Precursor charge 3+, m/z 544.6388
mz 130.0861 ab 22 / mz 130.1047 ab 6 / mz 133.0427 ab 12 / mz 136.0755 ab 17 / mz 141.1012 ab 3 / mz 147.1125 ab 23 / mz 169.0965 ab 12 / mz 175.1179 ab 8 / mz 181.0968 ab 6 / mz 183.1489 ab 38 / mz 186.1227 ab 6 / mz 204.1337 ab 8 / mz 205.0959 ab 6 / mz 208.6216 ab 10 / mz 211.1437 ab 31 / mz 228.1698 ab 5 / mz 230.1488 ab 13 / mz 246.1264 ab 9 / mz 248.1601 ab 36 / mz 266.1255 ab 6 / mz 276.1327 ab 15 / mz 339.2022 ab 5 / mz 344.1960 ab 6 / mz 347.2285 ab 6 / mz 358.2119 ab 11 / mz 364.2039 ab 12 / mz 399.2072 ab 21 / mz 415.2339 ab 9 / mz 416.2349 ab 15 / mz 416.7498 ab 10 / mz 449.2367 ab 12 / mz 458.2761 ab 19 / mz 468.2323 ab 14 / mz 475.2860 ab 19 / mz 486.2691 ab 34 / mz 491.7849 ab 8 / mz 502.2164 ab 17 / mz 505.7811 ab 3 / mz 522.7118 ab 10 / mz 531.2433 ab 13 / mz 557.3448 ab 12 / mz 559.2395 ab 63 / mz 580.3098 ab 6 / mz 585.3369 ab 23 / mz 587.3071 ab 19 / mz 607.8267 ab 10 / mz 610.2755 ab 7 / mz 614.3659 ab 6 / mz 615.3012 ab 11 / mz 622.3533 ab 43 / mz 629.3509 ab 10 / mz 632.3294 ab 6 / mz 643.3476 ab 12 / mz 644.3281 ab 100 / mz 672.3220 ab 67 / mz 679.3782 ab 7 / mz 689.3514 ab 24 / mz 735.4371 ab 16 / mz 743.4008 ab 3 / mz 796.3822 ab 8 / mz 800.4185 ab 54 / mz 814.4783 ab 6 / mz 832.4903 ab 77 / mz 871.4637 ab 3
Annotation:
* 147.1125 = y1
* 248.1601 = y2
* 347.2285 = y3
* 475.2860 = y5
* 622.3533 = y6
* 735.4371 = y7
* 832.4903 = y8
* 416.7498 = y8(2+)
* 399.2072 = b3
* 559.2395 = b4
* 672.3220 = b5
* 800.4185 = b6
* 449.2367 = b7(2+)
* 505.7811 = b8(2+)
* 607.8267 = b10(2+)
* 643.3476 = b11(2+)
* 743.4008 = b13(2+)
* 130.0861 = y1-17
* 230.1488 = y2-18
* 814.4783 = y8-18
* 531.2433 = a4
* 644.3281 = a5
* 183.1489 = int(PL-28)
* 205.0959 = int(FG)
* 211.1437 = int(PL)
* 276.1327 = int(FGA)
* 358.2119 = int(PLF)
* 415.2339 = int(PLFG)
* 486.2691 = int(PLFGA)
* 585.3369 = int(PLFGAV)
* 133.0427 = imm. C(cam)
Possible sequences:
#1 (+57.02)-RGQC(+57.02)IKPLFGAVTK (0.70)

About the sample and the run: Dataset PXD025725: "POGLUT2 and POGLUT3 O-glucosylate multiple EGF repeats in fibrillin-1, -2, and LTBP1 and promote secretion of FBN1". Taxonomy: Homo sapiens. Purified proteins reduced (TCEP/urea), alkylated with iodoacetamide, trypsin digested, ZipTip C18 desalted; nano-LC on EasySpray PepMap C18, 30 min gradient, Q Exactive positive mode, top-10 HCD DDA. Sample conditions: strain: HEK293T; material: recombinant protein purified from conditioned medium; genotype: wild type; protein: FBN1 N-terminal fragment. Enzyme: trypsin. Spectra from Q Exactive, fragmentation method HCD.